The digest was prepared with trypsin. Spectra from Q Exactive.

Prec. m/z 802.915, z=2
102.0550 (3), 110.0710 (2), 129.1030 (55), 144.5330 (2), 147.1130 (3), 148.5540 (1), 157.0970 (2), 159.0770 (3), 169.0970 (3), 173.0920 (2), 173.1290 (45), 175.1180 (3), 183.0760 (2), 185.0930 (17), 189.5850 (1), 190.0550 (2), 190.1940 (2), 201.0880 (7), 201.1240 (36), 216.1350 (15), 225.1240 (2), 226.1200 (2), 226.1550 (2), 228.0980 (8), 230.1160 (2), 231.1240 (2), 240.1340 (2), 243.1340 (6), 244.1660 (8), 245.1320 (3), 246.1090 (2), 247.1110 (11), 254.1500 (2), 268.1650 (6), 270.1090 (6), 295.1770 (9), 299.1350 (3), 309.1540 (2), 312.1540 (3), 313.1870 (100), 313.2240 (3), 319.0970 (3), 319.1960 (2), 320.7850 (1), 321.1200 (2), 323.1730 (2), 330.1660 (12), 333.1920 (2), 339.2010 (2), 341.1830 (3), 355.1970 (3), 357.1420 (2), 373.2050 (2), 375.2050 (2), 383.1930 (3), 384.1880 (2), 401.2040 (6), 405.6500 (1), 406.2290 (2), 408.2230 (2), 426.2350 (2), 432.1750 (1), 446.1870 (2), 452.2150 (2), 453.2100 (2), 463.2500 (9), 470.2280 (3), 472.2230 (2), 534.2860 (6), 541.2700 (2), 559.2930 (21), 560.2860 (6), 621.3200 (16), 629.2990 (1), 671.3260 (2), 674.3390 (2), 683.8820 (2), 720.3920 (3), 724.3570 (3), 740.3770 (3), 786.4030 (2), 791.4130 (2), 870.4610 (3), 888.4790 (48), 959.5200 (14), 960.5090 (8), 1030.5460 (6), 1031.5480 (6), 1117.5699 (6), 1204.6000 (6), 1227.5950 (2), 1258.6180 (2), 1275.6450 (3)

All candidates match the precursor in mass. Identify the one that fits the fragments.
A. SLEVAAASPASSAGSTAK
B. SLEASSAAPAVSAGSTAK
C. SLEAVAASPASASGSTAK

B - SLEASSAAPAVSAGSTAK. Ion types: b and y; matched: 9 for A, 18 for B and 10 for C.

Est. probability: 90%
Explained peaks: imm E (102.0550) | y1-H2O (129.1030) | y1 (147.1130) | int. AS (159.0770) | int. AP (169.0970) | int. TA (173.0920) | a2 (173.1290) | int. EA-H2O (183.0760) | int. EA (201.0880) | b2 (201.1240) | int. LE-H2O (225.1240) | int. ASS-H2O (228.0980) | int. AAP (240.1340) | int. LE (243.1340) | int. ASS (246.1090) | int. PAV (268.1650) | b3-H2O (312.1540) | y3 (319.1960) | b3 (330.1660) | int. APAV (339.2010) | int. PAVS (355.1970) | a4 (373.2050) | b4-H2O (383.1930) | b4 (401.2040) | y4 (406.2290) | int. PAVSA (426.2350) | y5 (463.2500) | b5-H2O (470.2280) | y6 (534.2860) | y13^2 (559.2930) | y7 (621.3200) | y8 (720.3920) | y9 (791.4130) | y10-H2O (870.4610) | y10 (888.4790) | y11 (959.5200) | y12 (1030.5460) | y12 M+1 (1031.5480) | y13 (1117.5699) | y14 (1204.6000) | y15-NH3 (1258.6180) | y15 (1275.6450)